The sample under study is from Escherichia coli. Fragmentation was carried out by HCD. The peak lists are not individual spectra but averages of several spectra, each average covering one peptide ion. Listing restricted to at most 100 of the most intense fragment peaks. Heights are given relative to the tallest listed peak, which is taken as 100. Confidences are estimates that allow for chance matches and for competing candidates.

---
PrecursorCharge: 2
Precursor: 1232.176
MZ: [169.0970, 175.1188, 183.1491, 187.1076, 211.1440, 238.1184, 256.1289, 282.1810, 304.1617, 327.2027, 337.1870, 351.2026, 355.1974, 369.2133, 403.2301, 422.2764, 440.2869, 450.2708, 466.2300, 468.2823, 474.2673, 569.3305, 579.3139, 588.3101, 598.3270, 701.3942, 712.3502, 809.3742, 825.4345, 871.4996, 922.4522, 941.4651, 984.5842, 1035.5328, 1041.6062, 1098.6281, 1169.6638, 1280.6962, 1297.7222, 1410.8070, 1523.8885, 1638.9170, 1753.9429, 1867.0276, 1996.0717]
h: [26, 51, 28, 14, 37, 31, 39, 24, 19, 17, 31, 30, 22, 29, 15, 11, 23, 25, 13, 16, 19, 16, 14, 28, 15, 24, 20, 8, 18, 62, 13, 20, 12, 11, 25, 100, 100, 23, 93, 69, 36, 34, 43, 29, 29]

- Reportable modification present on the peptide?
  No modifications to list.

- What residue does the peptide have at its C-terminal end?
  That is arginine (R).

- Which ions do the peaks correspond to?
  {"175.1188": "y1+", "304.1617": "y2+", "403.2301": "y3+", "474.2673": "y4+", "588.3101": "y5+", "701.3942": "y6+", "871.4996": "y8+", "984.5842": "y9+", "1041.6062": "y10+", "1098.6281": "y11+", "1169.6638": "y12+", "1297.7222": "y13+", "1410.8070": "y14+", "1523.8885": "y15+", "1638.9170": "y16+", "1753.9429": "y17+", "1867.0276": "y18+", "1996.0717": "y19+", "211.1440": "b2+", "282.1810": "b3+", "369.2133": "b4+", "468.2823": "b5+", "825.4345": "b8+", "1280.6962": "y13-NH3+", "351.2026": "b4-H2O+", "450.2708": "b5-H2O+", "579.3139": "b6-H2O+", "922.4522": "b9-H2O+", "1035.5328": "b10-H2O+", "183.1491": "a2+", "440.2869": "a5+", "169.0970": "int PA", "187.1076": "int SV", "238.1184": "int PAS-H2O", "256.1289": "int PAS", "355.1974": "int PASV"}

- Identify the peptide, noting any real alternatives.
  LPASVELDDLLQAGGIGLLNAVER
Match probability: 0.99

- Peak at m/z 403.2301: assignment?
  m/z 403.2301 represents y3+, namely the last 3 residues (VER), charge 1+.

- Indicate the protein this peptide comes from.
  RNA polymerase sigma factor FliA (fliA, P0AEM6), residues 35 to 58.

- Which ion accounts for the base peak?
  m/z 1169.6638 = y12+; the last 12 residues (AGGIGLLNAVER), charge 1+.